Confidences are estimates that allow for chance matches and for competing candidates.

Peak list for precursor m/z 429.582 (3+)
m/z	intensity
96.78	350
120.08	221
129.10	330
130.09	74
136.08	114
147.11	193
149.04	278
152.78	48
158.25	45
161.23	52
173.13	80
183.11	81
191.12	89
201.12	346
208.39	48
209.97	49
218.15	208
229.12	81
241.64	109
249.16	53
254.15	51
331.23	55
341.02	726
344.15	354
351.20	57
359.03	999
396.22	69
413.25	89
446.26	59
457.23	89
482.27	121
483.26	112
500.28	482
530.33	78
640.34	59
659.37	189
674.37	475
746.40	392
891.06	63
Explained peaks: 129.10: y1-H2O | 130.09: y1-NH3 | 147.11: y1 | 183.11: b2-NH3 | 201.12: y2-NH3 | 218.15: y2 | 241.64: b5-H2O++ | 331.23: y3 | 344.15: internal DLD | 396.22: b4-NH3 | 413.25: b4 | 446.26: y4 | 457.23: internal IDLD | 482.27: b5-H2O | 483.26: b5-NH3 | 500.28: b5 | 674.37: y6
Proposed peptide: KAVNSIDLDIAK - 99%
Modifications: none | Formula: C56H99N15O19 | Matched intensity: 44% | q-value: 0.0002 | Protein: Glycine betaine/carnitine/choline transport ATP-binding protein OpuCA (opuCA, O34992) | Position in protein: 16-27 | Taxon: Bacillus subtilis | Order not shown by the fragments: K1-N4, D7-L8

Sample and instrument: Species in the dataset: Escherichia coli and Bacillus subtilis subsp. subtilis 6051-HGW. Sample conditions: strain: ATCC 6051; material: cells; medium: Bacillus minimal medium with glucose; treatment: glucose-2-13C labeling; dose: 0% 13C2 glucose (natural abundance). The protease here was trypsin. Instrument: Q Exactive Plus (fragmentation by HCD).